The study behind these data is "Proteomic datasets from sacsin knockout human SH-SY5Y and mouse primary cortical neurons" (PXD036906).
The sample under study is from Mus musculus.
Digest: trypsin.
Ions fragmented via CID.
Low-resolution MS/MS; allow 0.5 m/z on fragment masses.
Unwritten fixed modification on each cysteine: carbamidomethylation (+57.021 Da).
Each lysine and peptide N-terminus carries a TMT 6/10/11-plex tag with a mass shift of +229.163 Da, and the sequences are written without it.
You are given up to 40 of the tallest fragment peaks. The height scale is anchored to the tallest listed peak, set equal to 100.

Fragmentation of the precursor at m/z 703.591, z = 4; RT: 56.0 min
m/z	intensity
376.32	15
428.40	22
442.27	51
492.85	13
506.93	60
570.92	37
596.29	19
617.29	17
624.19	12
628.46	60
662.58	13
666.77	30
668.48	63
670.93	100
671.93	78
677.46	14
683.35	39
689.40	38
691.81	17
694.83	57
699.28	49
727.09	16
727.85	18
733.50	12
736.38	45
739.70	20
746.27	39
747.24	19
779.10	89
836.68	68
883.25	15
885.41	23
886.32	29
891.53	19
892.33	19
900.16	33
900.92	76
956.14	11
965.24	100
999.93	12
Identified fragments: 376.32: y1, 442.27: b5^2, 506.93: b6^2, 570.92: b7^2, 596.29: y3, 617.29: b3, 624.19: b13^3, 628.46: b8^2, 666.77: b14^3, 670.93: y9^2, 683.35: y4, 689.40: y15^3, 699.28: parent-H2O^4, 736.38: b10^2, 739.70: b16^3, 746.27: b4, 747.24: b4 M+1, 779.10: y11^2, 836.68: y12^2, 883.25: b5, 891.53: y13-H2O^2, 900.92: y13^2, 956.14: y14-H2O^2, 965.24: y14^2, 999.93: b14^2
Peptide candidates:
* QMQEHEQDSELREQMSGYK, probability 99%
Mods: only the fixed ones | Calculated mass: 2810.3369 Da | Intensity explained: 71% | Bonds covered: 12 of 18 | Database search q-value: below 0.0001 | Neutral mass: 2810.335 Da | Stretches of unproven order: Q1-Q3, S9-E10, L11-E13, G17-Y18